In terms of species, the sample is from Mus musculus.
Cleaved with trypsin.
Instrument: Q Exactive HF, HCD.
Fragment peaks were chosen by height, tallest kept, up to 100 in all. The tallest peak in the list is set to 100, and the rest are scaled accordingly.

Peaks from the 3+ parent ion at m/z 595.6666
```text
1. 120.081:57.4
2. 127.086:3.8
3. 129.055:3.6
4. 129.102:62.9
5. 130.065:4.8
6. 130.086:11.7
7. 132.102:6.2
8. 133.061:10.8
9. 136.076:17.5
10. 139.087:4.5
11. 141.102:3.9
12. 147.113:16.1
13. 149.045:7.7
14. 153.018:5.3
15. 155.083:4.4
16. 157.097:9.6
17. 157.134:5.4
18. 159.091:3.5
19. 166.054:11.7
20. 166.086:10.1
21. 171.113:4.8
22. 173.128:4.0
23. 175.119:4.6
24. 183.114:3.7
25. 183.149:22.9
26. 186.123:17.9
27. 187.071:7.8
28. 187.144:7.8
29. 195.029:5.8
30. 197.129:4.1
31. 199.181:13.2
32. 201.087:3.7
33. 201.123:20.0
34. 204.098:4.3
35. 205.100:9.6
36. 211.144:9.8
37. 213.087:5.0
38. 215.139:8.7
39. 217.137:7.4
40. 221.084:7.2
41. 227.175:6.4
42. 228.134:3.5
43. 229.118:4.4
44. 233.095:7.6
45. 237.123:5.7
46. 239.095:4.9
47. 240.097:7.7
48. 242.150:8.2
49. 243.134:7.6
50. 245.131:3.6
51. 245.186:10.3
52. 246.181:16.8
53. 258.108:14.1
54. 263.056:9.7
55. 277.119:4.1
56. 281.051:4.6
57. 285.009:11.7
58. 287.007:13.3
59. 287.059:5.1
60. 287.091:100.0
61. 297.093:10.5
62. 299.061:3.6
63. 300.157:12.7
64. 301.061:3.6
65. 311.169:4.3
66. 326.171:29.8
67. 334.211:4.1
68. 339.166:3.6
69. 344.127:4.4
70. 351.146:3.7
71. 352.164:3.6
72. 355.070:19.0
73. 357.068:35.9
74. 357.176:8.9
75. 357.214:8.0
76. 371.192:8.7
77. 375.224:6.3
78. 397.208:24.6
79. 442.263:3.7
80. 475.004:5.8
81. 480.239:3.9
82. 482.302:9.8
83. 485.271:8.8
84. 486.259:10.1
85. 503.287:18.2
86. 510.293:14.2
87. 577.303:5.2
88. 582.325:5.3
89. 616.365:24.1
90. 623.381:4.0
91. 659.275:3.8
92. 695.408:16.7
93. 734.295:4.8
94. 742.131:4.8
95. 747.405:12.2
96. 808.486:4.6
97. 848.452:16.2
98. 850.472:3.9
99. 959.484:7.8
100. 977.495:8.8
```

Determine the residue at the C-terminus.
Lysine [K].

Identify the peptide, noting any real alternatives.
GKPLDALLETMIQEVK [very high]

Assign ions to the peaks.
m/z 129.10: y1-H2O
m/z 130.09: y1-NH3
m/z 147.11: y1
m/z 186.12: b2
m/z 246.18: y2
m/z 357.21: y3-H2O
m/z 375.22: y3
m/z 485.27: y4-H2O
m/z 486.26: y4-NH3
m/z 503.29: y4
m/z 582.33: b6
m/z 616.37: y5
m/z 695.41: b7
m/z 747.41: y6
m/z 808.49: b8
m/z 848.45: y7
m/z 959.48: y8-H2O
m/z 977.50: y8

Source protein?
Cytochrome P450 7B1 (Cyp7b1, Q60991), residues 145 to 160.

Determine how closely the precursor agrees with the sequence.
The m/z calculates to 595.6657, so the error is +1.5 ppm.

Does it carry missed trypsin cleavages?
Zero.

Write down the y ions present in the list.
y1, y2, y3, y4, y5, y6, y7 and y8.